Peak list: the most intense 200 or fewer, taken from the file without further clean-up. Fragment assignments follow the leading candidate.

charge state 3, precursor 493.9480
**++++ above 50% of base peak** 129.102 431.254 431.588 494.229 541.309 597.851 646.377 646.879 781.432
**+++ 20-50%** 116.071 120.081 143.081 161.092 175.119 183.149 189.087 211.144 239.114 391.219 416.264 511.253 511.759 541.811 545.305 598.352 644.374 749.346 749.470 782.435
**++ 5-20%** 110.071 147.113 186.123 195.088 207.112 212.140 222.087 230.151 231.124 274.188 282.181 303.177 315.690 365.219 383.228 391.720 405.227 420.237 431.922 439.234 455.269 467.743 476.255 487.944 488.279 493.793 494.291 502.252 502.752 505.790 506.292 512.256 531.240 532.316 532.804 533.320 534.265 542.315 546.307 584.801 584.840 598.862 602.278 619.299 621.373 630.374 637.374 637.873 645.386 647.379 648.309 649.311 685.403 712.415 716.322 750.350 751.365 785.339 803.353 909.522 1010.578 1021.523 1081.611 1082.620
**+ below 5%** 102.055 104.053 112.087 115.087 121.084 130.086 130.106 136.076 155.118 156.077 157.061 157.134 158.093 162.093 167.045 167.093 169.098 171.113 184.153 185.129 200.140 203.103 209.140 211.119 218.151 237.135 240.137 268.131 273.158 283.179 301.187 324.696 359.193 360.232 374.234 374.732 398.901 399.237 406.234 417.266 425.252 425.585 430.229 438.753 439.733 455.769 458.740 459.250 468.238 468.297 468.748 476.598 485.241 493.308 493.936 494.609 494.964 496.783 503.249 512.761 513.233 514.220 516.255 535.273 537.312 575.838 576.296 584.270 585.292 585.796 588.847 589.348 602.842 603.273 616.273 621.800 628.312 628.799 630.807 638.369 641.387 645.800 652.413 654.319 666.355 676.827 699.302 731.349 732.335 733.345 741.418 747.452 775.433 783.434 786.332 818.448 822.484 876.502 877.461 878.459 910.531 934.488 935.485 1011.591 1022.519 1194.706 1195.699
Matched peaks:
175.119 y1
303.177 y3
416.264 y4
545.305 y5
273.158 y5^2
644.374 y6
781.432 y7
391.219 y7^2
909.522 y8
455.269 y8^2
1010.578 y9
505.790 y9^2
1081.611 y10
541.309 y10^2
1194.706 y11
597.851 y11^2
398.901 y11^3
646.377 y12^2
431.254 y12^3
189.087 b2
158.093 y1-NH3
399.237 y4-NH3
496.783 y9-H2O^2
588.847 y11-H2O^2
637.374 y12-H2O^2
268.131 b3-H2O
818.448 b8-H2O
161.092 a2
487.944 p-H2O^3
157.134 LA-CO internal
171.113 LG internal
183.149 PL-CO internal
185.129 LA internal
209.140 HV-CO internal
211.144 PL internal
237.135 HV internal
282.181 PLA internal
283.179 ATK-H2O internal
301.187 ATK internal
383.228 TPLA internal
102.055 immonium E
110.071 immonium H
112.087 immonium R-NH3
162.093 a2 iso1
184.153 PL-CO internal iso1
391.720 y7^2 iso1
417.266 y4 iso1
431.588 y12^3 iso1
431.922 y12^3 iso2
455.769 y8^2 iso1
488.279 p-H2O^3 iso1
506.292 y9^2 iso1
541.811 y10^2 iso1
542.315 y10^2 iso2
546.307 y5 iso1
589.348 y11-H2O^2 iso1
598.352 y11^2 iso1
637.873 y12-H2O^2 iso1
638.369 y12-H2O^2 iso2
646.879 y12^2 iso1
647.379 y12^2 iso2
782.435 y7 iso1
783.434 y7 iso2
910.531 y8 iso1
1082.620 y10 iso1
1195.699 y11 iso1
Sequences that fit: {"STPLATKHVELGAR": "very high"}
Monoisotopic mass: 1478.8205 Da; Explained intensity: 55%; Neutral mass: 1478.822 Da; Residues whose order the peaks leave open: S1-T2, G12-A13
Probably co-isolated: KTEGDANSFSGKTNEMVR/4 at m/z 493.49, with b2 230.151, y2 274.188, b3 359.193, y3 405.227, b5 531.240, b6 602.278, y5 648.309, b7 716.322, b8 803.353, y7 877.461

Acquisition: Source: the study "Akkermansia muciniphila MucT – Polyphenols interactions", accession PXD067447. The analysed material came from Akkermansia muciniphila ATCC BAA-835. Sample conditions: strain: MucT (ATCC BAA-835); material: cells; medium: basal medium; treatment: vehicle control; time: 21 h. Digest: trypsin. For these measurements the instrument was Orbitrap Exploris 480 and fragmentation was done by HCD.